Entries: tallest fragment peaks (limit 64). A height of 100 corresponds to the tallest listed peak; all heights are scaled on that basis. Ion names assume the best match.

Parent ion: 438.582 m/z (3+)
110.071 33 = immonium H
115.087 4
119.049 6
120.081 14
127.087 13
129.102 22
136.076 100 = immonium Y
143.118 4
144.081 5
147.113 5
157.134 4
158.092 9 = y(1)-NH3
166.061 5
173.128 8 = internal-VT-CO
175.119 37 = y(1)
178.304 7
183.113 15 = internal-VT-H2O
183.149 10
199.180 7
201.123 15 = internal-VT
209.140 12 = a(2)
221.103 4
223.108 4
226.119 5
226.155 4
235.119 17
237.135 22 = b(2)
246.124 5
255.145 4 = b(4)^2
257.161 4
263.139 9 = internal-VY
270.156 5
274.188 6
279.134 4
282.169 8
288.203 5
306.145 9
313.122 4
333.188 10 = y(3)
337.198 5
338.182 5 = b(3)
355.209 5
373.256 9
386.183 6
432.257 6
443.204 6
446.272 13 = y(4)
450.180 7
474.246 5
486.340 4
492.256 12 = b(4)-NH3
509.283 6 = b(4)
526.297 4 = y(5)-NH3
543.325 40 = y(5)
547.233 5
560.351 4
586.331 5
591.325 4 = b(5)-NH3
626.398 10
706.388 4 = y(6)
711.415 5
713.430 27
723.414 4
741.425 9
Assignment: HVTK[Carbamyl]VYPLGTR
Conf.: 0.90
Chemical formula: C59H96N18O16
Theoretical neutral mass: 1312.7252 Da
Bond coverage: 8 of 10
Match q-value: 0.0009
Observed mass: 1312.724 Da
Order not fixed by the main ion series: H1-V2, G9-T10

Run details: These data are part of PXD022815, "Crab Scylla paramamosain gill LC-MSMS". The sample was prepared from Scylla paramamosain. Enzyme used for proteolysis: trypsin. MS instrument: Orbitrap Fusion Lumos | fragmentation: HCD.